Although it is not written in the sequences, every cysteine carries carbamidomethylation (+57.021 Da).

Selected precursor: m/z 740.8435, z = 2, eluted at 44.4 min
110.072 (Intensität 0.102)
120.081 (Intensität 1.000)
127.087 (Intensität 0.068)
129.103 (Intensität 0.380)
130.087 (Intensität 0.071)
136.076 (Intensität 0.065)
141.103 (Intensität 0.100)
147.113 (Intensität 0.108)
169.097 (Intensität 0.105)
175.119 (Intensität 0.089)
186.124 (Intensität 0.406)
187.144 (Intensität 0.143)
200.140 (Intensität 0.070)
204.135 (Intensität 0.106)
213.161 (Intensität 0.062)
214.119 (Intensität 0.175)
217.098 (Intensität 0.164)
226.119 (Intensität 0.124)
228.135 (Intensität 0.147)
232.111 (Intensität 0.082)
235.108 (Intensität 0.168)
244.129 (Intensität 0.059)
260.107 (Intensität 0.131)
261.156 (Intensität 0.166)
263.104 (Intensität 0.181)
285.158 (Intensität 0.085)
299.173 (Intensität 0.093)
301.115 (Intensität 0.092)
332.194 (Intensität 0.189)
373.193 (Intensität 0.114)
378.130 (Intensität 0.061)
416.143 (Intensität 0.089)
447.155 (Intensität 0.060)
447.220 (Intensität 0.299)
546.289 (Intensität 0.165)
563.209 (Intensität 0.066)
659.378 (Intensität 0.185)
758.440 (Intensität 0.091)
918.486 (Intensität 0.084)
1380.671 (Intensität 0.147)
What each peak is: [(147.11, "y1"), (261.16, "y2"), (332.19, "y3"), (447.22, "y4"), (546.29, "y5"), (659.38, "y6"), (758.44, "y7"), (263.10, "b2"), (378.13, "b3"), (563.21, "b5"), (129.10, "y1-H2O"), (130.09, "y1-NH3"), (244.13, "y2-NH3"), (235.11, "a2"), (213.16, "internal-VL"), (232.11, "internal-CV-CO"), (260.11, "internal-CV"), (301.12, "internal-DNA"), (373.19, "internal-CVL"), (416.14, "internal-DDNA"), (120.08, "F immonium")]
Proposed peptides:
1) FDDNACVLVDANK [99%]
Elemental formula: C62H97N17O23S
Precursor error: +4.1 ppm
Share of listed intensity explained: 62%
Bond coverage: 10 of 12
Precursor neutral mass: 1479.672 Da
Residues the ladder does not order: F1-D2, N4-A5

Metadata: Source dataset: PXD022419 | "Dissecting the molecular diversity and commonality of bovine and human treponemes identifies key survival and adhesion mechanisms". Sample details: material: cell pellet. The peptides come from proteins digested with trypsin. Mass spectrometer used: Q Exactive.